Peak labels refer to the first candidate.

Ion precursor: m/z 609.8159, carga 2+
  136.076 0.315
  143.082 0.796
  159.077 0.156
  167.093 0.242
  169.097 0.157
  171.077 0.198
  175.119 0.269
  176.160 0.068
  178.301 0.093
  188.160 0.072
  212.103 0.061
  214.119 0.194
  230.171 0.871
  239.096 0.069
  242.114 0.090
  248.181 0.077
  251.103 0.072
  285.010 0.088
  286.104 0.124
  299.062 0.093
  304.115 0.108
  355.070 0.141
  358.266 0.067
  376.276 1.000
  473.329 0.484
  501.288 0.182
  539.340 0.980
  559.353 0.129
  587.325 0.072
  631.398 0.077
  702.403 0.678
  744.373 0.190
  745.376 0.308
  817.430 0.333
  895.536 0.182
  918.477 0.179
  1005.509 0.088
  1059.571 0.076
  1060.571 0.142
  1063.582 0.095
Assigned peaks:
- 376.276: y1 +K[+229.1629]
- 539.340: y2 +Y
- 702.403: y3 +Y
- 817.430: y4 +D
- 918.477: y5 +T
- 1005.509: y6 +S
- 143.082: b2 +AA
- 214.119: b3 +A
- 358.266: y1-H2O
- 159.077: int. AS
- 286.104: int. STD-H2O
- 304.115: int. STD
- 136.076: imm(Y)
- 230.171: intact tag
Match: AAASTDYYK[+229.1629]
ID confidence: almost certain
Calculated monoisotopic mass: 1217.6131 Da; Explained intensity: 61%; Backbone bonds with an ion: 7 of 8; Observed mass: 1217.617 Da; Order not fixed by the main ion series: none

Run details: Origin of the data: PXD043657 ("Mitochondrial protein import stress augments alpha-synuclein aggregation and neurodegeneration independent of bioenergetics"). The material is from Mus musculus. Sample conditions: material: spinal cord, Triton X-100 insoluble fraction; extract: 0.5% Triton X-100 insoluble fraction. Digestion: trypsin. Measurements were performed with Orbitrap Fusion Lumos as the instrument.